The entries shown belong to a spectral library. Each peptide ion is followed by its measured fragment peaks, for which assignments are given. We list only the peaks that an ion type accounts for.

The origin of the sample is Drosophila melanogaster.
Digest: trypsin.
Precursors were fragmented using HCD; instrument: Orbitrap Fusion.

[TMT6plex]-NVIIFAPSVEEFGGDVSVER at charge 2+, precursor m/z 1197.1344
112.087 / 6 immonium R-NH3
120.081 / 7 immonium F
158.092 / 5 y1-NH3
175.119 / 47 y1
229.118 / 4 int VE
230.170 / 54 cleaved tag
287.135 / 6 y2-NH3
304.161 / 5 y2
316.217 / 14 a1
344.213 / 66 b1
403.229 / 5 y3
413.202 / 5 int PSVE
415.286 / 35 a2
443.281 / 90 b2
490.262 / 8 y4
528.370 / 12 a3
539.338 / 4 b3-NH3
542.246 / 5 int PSVEE
556.365 / 100 b3
589.330 / 48 y5
641.454 / 7 a4
669.449 / 67 b4
788.521 / 6 a5
816.517 / 31 b5
818.398 / 7 y8
887.555 / 18 b6
965.465 / 10 y9
1094.512 / 8 y10
1095.515 / 9 y10 13C
1223.547 / 4 y11
1506.704 / 25 y14
1507.708 / 44 y14 13C
1577.748 / 12 y15
1707.798 / 4 y16-NH3
1724.812 / 15 y16
1837.897 / 9 y17
1950.982 / 5 y18
Probability correct: 99%

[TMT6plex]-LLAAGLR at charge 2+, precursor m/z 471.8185
112.087 / 16 immonium R-NH3
143.118 / 13 int GL-CO
157.133 / 13 int LA-CO
158.092 / 47 y1-NH3
171.113 / 8 int GL
175.119 / 100 y1
185.128 / 13 int LA
230.170 / 89 cleaved tag
271.176 / 19 y2-NH3
288.202 / 10 y2
313.187 / 15 int LAAG
315.259 / 31 a1
328.197 / 7 y3-NH3
343.254 / 49 b1
399.235 / 8 y4-NH3
416.262 / 15 y4
456.338 / 45 b2
487.298 / 17 y5
499.380 / 7 a3
527.376 / 63 b3
570.418 / 9 a4
583.357 / 7 y6-NH3
598.411 / 47 b4
600.383 / 38 y6
655.433 / 100 b5
740.520 / 8 a6
768.517 / 15 b6
Probability correct: 95%